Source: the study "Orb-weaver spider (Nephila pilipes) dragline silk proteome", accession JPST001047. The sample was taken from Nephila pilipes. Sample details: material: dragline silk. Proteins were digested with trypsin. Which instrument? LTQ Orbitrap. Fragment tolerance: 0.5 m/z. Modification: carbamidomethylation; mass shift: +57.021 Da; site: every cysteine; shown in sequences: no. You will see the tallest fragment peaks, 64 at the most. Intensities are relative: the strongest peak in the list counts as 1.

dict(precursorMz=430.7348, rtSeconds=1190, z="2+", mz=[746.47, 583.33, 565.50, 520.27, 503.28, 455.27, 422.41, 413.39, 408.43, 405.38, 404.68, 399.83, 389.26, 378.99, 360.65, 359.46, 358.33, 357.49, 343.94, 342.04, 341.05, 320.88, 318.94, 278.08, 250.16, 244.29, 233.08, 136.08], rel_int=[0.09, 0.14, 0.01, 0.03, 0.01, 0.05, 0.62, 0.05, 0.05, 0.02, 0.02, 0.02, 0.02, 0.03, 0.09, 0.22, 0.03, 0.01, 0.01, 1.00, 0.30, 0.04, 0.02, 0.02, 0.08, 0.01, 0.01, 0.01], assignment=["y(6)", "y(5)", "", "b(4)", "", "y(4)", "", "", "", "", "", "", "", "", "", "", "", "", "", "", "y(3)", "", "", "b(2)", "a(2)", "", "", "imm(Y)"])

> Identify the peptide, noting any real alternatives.
1. NYKNPPK | near certain, 99%

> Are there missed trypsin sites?
1 skipped, after K3.

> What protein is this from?
Carboxypeptidase inhibitor SmCI (NPIL_422341, A0A8X6QDP9), residues 102 to 108 (shared; other genes: 2).

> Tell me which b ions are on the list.
b2 and b4.